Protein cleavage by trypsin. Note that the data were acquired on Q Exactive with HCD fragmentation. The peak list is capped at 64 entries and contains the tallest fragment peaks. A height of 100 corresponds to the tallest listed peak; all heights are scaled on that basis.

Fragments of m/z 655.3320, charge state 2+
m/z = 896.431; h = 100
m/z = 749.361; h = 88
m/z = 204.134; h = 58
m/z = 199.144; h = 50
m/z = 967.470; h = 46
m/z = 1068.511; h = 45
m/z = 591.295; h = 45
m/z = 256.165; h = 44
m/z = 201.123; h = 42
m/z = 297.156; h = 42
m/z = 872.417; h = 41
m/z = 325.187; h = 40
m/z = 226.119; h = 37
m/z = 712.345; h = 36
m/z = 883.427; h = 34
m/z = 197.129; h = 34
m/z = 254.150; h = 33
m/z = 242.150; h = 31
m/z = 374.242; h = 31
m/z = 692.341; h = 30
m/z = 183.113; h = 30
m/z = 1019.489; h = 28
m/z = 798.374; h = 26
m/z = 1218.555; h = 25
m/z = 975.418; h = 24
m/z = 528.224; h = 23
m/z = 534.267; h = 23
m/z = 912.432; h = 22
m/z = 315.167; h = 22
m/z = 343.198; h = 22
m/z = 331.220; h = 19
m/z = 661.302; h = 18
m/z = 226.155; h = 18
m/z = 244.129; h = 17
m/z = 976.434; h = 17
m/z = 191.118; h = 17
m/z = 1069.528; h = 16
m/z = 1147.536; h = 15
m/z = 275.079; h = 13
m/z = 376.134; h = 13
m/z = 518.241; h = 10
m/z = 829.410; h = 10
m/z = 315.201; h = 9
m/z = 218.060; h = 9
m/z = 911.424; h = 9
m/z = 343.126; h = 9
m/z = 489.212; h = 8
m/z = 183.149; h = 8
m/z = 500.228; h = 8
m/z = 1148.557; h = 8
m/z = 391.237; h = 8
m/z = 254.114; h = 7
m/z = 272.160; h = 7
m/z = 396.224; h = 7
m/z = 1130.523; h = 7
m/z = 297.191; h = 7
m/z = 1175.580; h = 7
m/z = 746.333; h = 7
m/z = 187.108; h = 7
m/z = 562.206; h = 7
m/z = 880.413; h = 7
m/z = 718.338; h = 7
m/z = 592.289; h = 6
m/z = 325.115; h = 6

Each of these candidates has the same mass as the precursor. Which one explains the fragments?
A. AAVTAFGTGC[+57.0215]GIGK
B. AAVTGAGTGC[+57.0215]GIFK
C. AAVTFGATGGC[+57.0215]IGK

The peptide is AAVTAFGTGC[+57.0215]GIGK (A). Counting the matched b and y ions gives 11 for A, 4 for B and 8 for C.

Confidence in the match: firm, 99%
Assignments: 896.431 [y9] | 749.361 [y8] | 204.134 [y2] | 967.470 [y10] | 1068.511 [y11] | 591.295 [y6] | 325.187 [b4-H2O] | 254.150 [int AVT-H2O] | 242.150 [b3] | 374.242 [y4] | 692.341 [y7] | 534.267 [y5] | 343.198 [b4] | 275.079 [int GC[+57.0215]G] | 315.201 [a4] | 272.160 [int AVT] | 396.224 [b5-H2O] | 187.108 [y2-NH3]